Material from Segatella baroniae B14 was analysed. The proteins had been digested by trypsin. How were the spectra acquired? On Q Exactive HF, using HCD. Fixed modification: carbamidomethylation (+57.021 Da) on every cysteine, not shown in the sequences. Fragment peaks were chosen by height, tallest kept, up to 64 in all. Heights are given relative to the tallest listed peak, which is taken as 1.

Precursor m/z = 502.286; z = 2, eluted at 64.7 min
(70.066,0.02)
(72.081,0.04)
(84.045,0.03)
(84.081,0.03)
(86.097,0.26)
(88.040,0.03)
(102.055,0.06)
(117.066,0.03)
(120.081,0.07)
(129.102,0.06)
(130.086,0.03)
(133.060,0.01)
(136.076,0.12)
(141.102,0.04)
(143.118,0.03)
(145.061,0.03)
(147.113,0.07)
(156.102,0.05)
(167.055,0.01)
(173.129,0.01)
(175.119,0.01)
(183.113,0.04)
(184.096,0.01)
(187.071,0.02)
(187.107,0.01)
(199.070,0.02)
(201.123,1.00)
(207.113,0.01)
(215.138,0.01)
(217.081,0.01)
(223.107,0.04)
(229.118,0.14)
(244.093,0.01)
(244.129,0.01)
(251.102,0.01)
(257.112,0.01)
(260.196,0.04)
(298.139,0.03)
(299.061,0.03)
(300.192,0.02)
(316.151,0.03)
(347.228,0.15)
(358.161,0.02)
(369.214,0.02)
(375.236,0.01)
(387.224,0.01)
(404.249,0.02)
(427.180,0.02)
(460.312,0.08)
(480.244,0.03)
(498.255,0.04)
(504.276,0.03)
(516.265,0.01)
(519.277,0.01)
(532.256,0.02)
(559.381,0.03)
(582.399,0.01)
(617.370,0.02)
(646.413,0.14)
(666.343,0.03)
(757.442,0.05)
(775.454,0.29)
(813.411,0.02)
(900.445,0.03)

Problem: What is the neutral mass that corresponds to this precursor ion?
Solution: Neutral mass = 2 × (m/z − 1.00728) = 1002.557 Da.

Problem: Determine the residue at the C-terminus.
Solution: Lysine, i.e. K.

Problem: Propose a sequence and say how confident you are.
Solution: DIESVISLK
Chance of being right: 99%

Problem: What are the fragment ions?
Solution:
y1	147.113
y2	260.196
y3	347.228
y4	460.312
y5	559.381
y6	646.413
y7	775.454
b2	229.118
b3	358.161
y1-H2O	129.102
y1-NH3	130.086
y7-H2O	757.442
b4-H2O	427.180
a1	88.040
a2	201.123
SV internal	187.107
ES-H2O internal	199.070
ES internal	217.081
ESV-H2O internal	298.139
SVI internal	300.192
ESV internal	316.151
SVIS internal	387.224
V immonium	72.081
E-H2O immonium	84.045
K-NH3 immonium	84.081
L/I immonium	86.097
E immonium	102.055

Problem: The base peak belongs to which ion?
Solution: The peak at m/z 201.123 is the ion a2, which here means the first 2 residues (DI), charge 1+, minus CO.